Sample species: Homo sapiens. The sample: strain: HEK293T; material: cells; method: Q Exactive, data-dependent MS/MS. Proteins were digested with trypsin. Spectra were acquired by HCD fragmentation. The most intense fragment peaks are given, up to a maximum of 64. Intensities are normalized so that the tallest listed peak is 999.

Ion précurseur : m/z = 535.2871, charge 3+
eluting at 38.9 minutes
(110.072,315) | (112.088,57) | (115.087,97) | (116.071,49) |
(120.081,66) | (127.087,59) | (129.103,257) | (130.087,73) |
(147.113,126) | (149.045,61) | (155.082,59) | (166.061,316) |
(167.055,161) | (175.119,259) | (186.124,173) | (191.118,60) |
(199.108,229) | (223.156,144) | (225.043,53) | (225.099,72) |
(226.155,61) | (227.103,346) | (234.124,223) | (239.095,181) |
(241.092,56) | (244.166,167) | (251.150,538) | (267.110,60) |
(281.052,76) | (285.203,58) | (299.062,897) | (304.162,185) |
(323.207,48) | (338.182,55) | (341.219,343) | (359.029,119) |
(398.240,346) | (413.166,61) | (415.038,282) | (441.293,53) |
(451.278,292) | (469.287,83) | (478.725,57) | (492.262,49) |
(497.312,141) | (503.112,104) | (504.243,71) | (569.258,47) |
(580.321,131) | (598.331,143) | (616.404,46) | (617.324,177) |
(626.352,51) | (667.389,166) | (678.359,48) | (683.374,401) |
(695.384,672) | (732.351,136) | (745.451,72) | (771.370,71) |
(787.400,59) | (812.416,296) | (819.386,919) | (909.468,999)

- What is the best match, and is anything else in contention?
  RKPSPEPEGEVGPPK - secure

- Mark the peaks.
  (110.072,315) ? | (112.088,57) immonium R-NH3 | (115.087,97) ? | (116.071,49) ? |
(120.081,66) ? | (127.087,59) ? | (129.103,257) y1-H2O | (130.087,73) y1-NH3 |
(147.113,126) y1 | (149.045,61) ? | (155.082,59) ? | (166.061,316) ? |
(167.055,161) ? | (175.119,259) ? | (186.124,173) ? | (191.118,60) ? |
(199.108,229) ? | (223.156,144) ? | (225.043,53) ? | (225.099,72) ? |
(226.155,61) y2-H2O | (227.103,346) ? | (234.124,223) ? | (239.095,181) ? |
(241.092,56) ? | (244.166,167) y2 | (251.150,538) ? | (267.110,60) ? |
(281.052,76) ? | (285.203,58) b2 | (299.062,897) ? | (304.162,185) ? |
(323.207,48) y3-H2O | (338.182,55) ? | (341.219,343) y3 | (359.029,119) ? |
(398.240,346) y4 | (413.166,61) int. EPEG | (415.038,282) ? | (441.293,53) a4 |
(451.278,292) b4-H2O | (469.287,83) b4 | (478.725,57) ? | (492.262,49) ? |
(497.312,141) y5 | (503.112,104) ? | (504.243,71) ? | (569.258,47) int. PEGEVG |
(580.321,131) ? | (598.331,143) ? | (616.404,46) ? | (617.324,177) ? |
(626.352,51) y6 | (667.389,166) a6 | (678.359,48) b6-NH3 | (683.374,401) y7 |
(695.384,672) b6 | (732.351,136) ? | (745.451,72) ? | (771.370,71) ? |
(787.400,59) ? | (812.416,296) y8 | (819.386,919) ? | (909.468,999) y9

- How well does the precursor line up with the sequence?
  The m/z calculates to 535.2861, so the error is +1.8 ppm.

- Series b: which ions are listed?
  b2, b4 and b6.